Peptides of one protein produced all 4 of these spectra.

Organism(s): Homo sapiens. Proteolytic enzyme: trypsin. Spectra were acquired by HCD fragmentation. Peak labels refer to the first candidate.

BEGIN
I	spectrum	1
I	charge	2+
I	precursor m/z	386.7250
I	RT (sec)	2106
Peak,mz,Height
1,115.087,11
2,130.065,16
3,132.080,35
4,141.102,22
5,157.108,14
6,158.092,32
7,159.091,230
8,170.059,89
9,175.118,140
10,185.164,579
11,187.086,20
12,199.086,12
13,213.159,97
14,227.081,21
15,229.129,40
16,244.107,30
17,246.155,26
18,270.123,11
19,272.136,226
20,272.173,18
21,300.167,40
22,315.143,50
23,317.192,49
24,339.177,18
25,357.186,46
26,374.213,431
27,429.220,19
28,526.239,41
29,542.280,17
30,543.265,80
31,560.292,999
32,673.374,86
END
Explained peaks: 175.118 (y1+) | 246.155 (y2+) | 317.192 (y3+) | 374.213 (y4+) | 560.292 (y5+) | 673.374 (y6+) | 213.159 (b2+) | 157.108 (y1-H2O+) | 158.092 (y1-NH3+) | 229.129 (y2-NH3+) | 300.167 (y3-NH3+) | 357.186 (y4-NH3+) | 543.265 (y5-NH3+) | 272.136 (y5-NH3++) | 185.164 (a2+) | 244.107 (internal WG) | 315.143 (internal WGA) | 159.091 (Imm-W)
Sequence: VLWGAAR, probability 99%

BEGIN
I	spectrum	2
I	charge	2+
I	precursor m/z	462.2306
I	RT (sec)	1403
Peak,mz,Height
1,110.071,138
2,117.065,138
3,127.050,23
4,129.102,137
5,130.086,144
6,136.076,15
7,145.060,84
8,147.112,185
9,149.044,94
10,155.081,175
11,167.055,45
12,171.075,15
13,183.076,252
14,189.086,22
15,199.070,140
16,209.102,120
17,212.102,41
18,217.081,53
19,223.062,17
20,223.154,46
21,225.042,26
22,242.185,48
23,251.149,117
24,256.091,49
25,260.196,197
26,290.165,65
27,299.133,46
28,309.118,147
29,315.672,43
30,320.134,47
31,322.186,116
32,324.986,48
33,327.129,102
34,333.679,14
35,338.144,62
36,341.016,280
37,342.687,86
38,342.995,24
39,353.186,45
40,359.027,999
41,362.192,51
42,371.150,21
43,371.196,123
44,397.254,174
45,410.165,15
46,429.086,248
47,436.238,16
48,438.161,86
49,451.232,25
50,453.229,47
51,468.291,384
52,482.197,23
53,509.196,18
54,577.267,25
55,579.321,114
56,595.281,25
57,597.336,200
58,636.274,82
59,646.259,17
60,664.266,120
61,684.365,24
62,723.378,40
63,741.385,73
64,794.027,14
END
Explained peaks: 147.112 (y1+) | 260.196 (y2+) | 397.254 (y3+) | 468.291 (y4+) | 597.336 (y5+) | 684.365 (y6+) | 342.687 (y6++) | 741.385 (y7+) | 371.196 (y7++) | 183.076 (b2+) | 327.129 (b4+) | 664.266 (b7+) | 129.102 (y1-H2O+) | 130.086 (y1-NH3+) | 242.185 (y2-H2O+) | 579.321 (y5-H2O+) | 290.165 (y5-H2O++) | 333.679 (y6-H2O++) | 723.378 (y7-H2O+) | 362.192 (y7-H2O++) | 309.118 (b4-H2O+) | 438.161 (b5-H2O+) | 509.196 (b6-H2O+) | 646.259 (b7-H2O+) | 155.081 (a2+) | 212.102 (a3+) | 299.133 (a4+) | 636.274 (a7+) | 453.229 (prec-H2O++) | 117.065 (internal GS-CO) | 127.050 (internal GS-H2O) | 145.060 (internal GS) | 189.086 (internal SE-CO) | 199.070 (internal SE-H2O) | 209.102 (internal AH) | 217.081 (internal SE) | 223.154 (internal HL-CO) | 251.149 (internal HL) | 320.134 (internal EAH-H2O) | 322.186 (internal AHL) | 338.144 (internal EAH) | 451.232 (internal EAHL) | 110.071 (Imm-H)
Sequence: [Gln->pyro-Glu]-QAGSEAHLK, probability 99%

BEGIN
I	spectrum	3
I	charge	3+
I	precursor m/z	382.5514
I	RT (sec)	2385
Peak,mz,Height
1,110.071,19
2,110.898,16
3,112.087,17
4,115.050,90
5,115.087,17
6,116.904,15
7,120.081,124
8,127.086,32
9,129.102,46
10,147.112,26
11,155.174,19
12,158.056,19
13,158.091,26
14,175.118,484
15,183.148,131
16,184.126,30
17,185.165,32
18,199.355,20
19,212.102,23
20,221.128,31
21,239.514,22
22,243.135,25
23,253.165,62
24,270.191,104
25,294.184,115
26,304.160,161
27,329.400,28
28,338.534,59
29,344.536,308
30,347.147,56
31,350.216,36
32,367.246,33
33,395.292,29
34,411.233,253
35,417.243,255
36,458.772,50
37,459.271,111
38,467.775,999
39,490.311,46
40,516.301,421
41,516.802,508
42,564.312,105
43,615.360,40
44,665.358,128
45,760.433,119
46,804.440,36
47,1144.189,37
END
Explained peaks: 175.118 (y1+) | 304.160 (y2+) | 417.243 (y3+) | 564.312 (y4+) | 665.358 (y5+) | 411.233 (y6++) | 467.775 (y7++) | 516.301 (y8++) | 344.536 (y8+++) | 115.050 (b2+) | 212.102 (b3+) | 158.091 (y1-NH3+) | 804.440 (y6-NH3+) | 458.772 (y7-H2O++) | 243.135 (internal LE) | 270.191 (internal LR) | 367.246 (internal PLR) | 615.360 (internal PLRTF) | 112.087 (Imm-R-NH3) | 120.081 (Imm-F) | 516.802 (y8++ isotope)
Sequence: GGPLRTFLER, probability 99%

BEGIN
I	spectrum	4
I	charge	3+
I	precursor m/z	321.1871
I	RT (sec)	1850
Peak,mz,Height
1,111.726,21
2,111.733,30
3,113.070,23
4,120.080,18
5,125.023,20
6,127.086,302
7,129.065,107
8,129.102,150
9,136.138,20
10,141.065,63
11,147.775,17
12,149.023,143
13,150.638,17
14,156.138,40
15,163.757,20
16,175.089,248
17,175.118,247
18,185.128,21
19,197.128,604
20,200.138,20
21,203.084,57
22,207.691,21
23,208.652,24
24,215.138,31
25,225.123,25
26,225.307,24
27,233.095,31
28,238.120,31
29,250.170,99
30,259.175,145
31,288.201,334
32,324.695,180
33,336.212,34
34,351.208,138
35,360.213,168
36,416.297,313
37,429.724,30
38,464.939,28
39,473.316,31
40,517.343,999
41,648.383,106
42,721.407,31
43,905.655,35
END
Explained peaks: 175.118 (y1+) | 288.201 (y2+) | 416.297 (y3+) | 208.652 (y3++) | 517.343 (y4+) | 259.175 (y4++) | 648.383 (y5+) | 324.695 (y5++) | 360.213 (y6++) | 200.138 (y3-NH3++) | 250.170 (y4-H2O++) | 351.208 (y6-H2O++) | 225.123 (b2-H2O+) | 215.138 (a2+) | 175.089 (internal AM-CO) | 185.128 (internal LA) | 203.084 (internal AM) | 233.095 (internal MT)
Sequence: ELAMTKLR, probability 99%

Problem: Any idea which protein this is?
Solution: Peptide chain release factor 1-like, mitochondrial (MTRF1L, Q9UGC7).

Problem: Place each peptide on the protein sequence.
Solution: VLWGAAR (5-11), GGPLRTFLER (40-49), QAGSEAHLK (50-58), ELAMTKLR (285-292).

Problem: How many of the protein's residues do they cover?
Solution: Sequence coverage is 9% (34 of 380 residues).